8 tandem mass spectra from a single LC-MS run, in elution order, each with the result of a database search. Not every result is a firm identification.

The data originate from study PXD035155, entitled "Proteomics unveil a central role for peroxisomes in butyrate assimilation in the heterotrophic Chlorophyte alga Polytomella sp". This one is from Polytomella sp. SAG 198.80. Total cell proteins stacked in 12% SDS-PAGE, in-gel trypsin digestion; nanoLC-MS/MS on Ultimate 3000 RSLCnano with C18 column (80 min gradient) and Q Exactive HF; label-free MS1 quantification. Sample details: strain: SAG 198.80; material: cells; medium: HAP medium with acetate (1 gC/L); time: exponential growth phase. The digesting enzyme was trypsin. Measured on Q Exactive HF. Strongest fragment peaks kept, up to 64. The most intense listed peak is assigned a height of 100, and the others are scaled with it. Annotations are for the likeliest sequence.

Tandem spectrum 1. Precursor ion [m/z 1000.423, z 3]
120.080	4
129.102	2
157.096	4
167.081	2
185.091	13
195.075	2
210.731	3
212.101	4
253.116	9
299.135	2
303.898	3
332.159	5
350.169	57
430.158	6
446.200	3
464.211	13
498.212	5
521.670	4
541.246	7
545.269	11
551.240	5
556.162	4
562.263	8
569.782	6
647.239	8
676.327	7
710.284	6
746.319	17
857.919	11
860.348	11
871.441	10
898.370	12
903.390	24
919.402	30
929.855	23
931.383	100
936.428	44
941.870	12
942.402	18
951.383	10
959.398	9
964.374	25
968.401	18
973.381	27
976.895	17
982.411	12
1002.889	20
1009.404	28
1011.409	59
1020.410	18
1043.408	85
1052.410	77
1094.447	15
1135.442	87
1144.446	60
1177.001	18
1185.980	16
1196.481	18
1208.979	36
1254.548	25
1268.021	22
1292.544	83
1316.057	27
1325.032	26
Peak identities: 120.080 [F immonium] | 157.096 [int. SP-CO] | 167.081 [int. SP-H2O] | 185.091 [int. SP] | 212.101 [int. PN] | 253.116 [y2] | 299.135 [int. NPS] | 332.159 [y3-H2O] | 350.169 [y3] | 446.200 [y4-H2O] | 464.211 [y4] | 545.269 [y5-H2O] | 647.239 [b5] | 746.319 [b6] | 860.348 [b7] | 903.390 [a8] | 929.855 [b16++] | 931.383 [b8] | 964.374 [b17-H2O++] | 973.381 [b17++] | 976.895 [y18-NH3++] | 1011.409 [b9-NH3] | 1043.408 [b19-H2O++] | 1052.410 [b19++] | 1135.442 [b21-H2O++] | 1144.446 [b21++] | 1208.979 [b22-H2O++]
Leading candidate: EMDRDVNAPNM[Oxidation]ETSDHSASPSFVNPSF isolated at M+2 (probable, 85%); something else (outside chance, 15%)
Modified residues: oxidation on M11
Bonds covered: 11 of 26
From protein: Limiting CO2-inducible protein B/C beta carbonyic anhydrase domain-containing protein (PPAR00522_LOCUS7207, A0A7S0YBD0)

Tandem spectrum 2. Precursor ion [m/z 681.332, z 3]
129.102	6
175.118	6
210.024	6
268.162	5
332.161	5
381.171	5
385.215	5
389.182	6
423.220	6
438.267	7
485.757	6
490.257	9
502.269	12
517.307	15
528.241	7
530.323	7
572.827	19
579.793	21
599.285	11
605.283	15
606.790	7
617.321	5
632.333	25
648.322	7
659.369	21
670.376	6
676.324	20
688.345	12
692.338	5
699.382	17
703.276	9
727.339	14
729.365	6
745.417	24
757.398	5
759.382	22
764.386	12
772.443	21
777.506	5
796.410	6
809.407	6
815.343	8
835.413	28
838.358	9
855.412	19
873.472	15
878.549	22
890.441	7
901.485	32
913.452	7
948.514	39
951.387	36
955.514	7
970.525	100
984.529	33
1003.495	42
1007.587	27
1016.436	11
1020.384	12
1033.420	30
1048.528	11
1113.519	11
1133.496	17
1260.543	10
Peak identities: 175.118 [y1] | 517.307 [y5] | 528.241 [int. PPADF] | 632.333 [y6] | 745.417 [y7] | 873.472 [y8] | 913.452 [y17++] | 970.525 [y9]
Leading candidate: TDPPADFAQ[Deamidated]QPQLDAASIR (outside chance, 30%); TDPPADFAQQPQLDAASIR isolated at M+1 (outside chance, 30%); TDPPADFAQQ[Deamidated]PQLDAASIR (outside chance, 25%)
From protein: NADP-dependent oxidoreductase domain-containing protein (PPAR00522_LOCUS13246, A0A7S0V932)

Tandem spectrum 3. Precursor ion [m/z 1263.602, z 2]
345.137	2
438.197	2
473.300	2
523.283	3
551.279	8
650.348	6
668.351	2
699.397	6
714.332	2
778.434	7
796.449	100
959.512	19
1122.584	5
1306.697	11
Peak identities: 345.137 [b3] | 438.197 [int. PPEN] | 473.300 [y4] | 551.279 [int. PPENI] | 650.348 [int. PPENIV] | 699.397 [y6] | 778.434 [y7-H2O] | 796.449 [y7] | 959.512 [y8] | 1122.584 [y9] | 1306.697 [y11]
Leading candidate: TQDETSATQEQALYYPPENIVK isolated at M+1 (probable, 85%); something else (outside chance, 15%)
Modified residues: none
Bonds covered: 7 of 21

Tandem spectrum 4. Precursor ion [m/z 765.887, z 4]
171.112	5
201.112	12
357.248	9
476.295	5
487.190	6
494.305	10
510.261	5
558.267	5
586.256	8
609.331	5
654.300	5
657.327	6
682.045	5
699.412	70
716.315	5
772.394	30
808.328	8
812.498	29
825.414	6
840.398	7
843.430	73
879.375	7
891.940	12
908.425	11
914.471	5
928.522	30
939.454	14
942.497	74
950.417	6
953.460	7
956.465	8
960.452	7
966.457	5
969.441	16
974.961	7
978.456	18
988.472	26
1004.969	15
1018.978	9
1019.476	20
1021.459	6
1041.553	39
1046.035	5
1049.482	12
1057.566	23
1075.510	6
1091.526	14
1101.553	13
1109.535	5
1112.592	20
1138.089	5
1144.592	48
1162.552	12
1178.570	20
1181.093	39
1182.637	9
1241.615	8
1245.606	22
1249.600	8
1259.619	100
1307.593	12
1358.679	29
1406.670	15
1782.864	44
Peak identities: 171.112 [b2] | 357.248 [y3] | 476.295 [y4-H2O] | 487.190 [int. AYDH] | 494.305 [y4] | 609.331 [y5] | 772.394 [y6] | 825.414 [y7-H2O] | 840.398 [b9-H2O] | 843.430 [y7] | 891.940 [y16++] | 939.454 [b18++] | 942.497 [y8] | 966.457 [b19-NH3++] | 974.961 [b19++] | 1041.553 [y9] | 1112.592 [y10] | 1181.093 [y22++] | 1245.606 [y23++] | 1782.864 [y16]
Leading candidate: IGTAEVESALVAHPQC[Carbamidomethyl]AE[Methyl]AAVVAYDHPIK (outside chance, 35%); something else (favoured, 65%)

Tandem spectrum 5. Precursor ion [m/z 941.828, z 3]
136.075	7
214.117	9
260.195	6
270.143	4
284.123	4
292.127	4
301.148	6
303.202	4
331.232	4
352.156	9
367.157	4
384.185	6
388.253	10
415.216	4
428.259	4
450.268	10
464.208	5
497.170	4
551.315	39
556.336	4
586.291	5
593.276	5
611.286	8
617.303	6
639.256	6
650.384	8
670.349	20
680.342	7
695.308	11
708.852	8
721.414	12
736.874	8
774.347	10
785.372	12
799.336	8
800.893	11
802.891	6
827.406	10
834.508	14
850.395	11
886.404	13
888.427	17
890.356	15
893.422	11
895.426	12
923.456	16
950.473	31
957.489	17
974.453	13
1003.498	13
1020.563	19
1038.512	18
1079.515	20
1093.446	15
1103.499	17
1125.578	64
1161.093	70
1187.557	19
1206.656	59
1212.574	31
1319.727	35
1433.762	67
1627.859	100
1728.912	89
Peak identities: 136.075 [Y immonium] | 214.117 [b2] | 260.195 [y2] | 284.123 [b3-NH3] | 292.127 [int. YGA] | 301.148 [b3] | 331.232 [y3] | 388.253 [y4] | 551.315 [y5] | 650.384 [y6] | 721.414 [y7] | 834.508 [y8] | 1020.563 [y10] | 1125.578 [y22++] | 1161.093 [y23++] | 1206.656 [y12] | 1319.727 [y13] | 1433.762 [y14] | 1627.859 [y16] | 1728.912 [y17]
Leading candidate: VNSSLAGSTYITGHNLSVADLAVYGAIK isolated at M+2 (secure, 98%)
Modified residues: none
Bonds covered: 17 of 27
From protein: tRNA-binding domain-containing protein (PPAR00522_LOCUS20775, A0A7S0VRF5)

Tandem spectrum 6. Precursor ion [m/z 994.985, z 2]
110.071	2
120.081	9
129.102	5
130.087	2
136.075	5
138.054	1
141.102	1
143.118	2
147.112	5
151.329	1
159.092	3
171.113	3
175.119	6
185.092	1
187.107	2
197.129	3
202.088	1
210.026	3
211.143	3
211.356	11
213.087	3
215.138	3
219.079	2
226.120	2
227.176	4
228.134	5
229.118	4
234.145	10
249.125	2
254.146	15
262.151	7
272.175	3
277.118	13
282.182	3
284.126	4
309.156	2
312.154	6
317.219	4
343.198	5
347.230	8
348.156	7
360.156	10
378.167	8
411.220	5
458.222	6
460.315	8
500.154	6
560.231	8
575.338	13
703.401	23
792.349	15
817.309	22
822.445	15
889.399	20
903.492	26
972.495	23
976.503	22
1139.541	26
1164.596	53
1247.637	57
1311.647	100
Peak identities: 120.081 [F immonium] | 129.102 [y1-H2O] | 130.087 [y1-NH3] | 147.112 [y1] | 234.145 [y2] | 347.230 [y3] | 348.156 [b3] | 360.156 [int. FET-H2O] | 378.167 [int. FET] | 460.315 [y4] | 560.231 [b5-H2O] | 575.338 [y5] | 703.401 [y6] | 1311.647 [y11]
Leading candidate: AEFETVM[Oxidation]FNTVQDLLSK isolated at M+1 (secure, 99%)
Modified residues: oxidation on M7
Bonds covered: 8 of 16
From protein: FAE domain-containing protein (PPAR00522_LOCUS4824, A0A7S0USZ2)

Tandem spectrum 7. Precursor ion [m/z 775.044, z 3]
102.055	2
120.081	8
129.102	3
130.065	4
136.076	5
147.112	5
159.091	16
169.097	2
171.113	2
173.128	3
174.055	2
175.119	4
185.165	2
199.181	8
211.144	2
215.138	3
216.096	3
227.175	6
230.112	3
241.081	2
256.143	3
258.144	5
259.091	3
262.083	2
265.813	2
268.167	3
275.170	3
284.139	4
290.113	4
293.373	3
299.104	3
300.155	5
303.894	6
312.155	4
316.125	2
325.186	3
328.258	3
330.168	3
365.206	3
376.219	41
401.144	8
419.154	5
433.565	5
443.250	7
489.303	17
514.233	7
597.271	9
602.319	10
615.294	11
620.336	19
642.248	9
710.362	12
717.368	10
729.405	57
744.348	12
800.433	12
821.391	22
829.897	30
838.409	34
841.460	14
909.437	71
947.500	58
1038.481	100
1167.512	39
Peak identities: 102.055 [E immonium] | 129.102 [y1-H2O] | 147.112 [y1] | 159.091 [W immonium] | 171.113 [int. GL] | 199.181 [a2] | 215.138 [int. LT] | 227.175 [b2] | 230.112 [int. TQ] | 241.081 [int. EE-H2O] | 258.144 [y2-NH3] | 259.091 [int. EE] | 275.170 [y2] | 290.113 [int. AW[Dioxidation]] | 300.155 [int. EGL] | 316.125 [int. EW] | 376.219 [y3] | 401.144 [int. EAW[Dioxidation]-H2O] | 419.154 [int. EAW[Dioxidation]] | 443.250 [b4] | 489.303 [y4] | 620.336 [y5] | 710.362 [b7-H2O] | 821.391 [y6-NH3] | 838.409 [y6] | 841.460 [b8] | 909.437 [y7] | 1038.481 [y8] | 1167.512 [y9]
Leading candidate: LLTDVEGLEWEEAW[Dioxidation]MITQK (probable, 90%)
Modified residues: dioxidation on W14
Bonds covered: 12 of 18
From protein: Alpha-1,4 glucan phosphorylase (PPAR00522_LOCUS10682, A0A7S0V133)

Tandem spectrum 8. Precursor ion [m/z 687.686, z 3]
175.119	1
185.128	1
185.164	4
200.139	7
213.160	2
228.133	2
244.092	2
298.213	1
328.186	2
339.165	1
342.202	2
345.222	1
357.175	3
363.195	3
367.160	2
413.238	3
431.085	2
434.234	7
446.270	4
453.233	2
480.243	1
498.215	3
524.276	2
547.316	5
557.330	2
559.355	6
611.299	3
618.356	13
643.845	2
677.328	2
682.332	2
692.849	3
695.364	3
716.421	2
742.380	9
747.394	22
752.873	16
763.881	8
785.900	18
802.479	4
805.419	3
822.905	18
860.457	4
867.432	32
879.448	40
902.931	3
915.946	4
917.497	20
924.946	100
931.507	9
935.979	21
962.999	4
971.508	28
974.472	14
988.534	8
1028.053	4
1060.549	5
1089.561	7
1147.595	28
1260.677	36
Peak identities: none
Leading candidate: no peptide assigned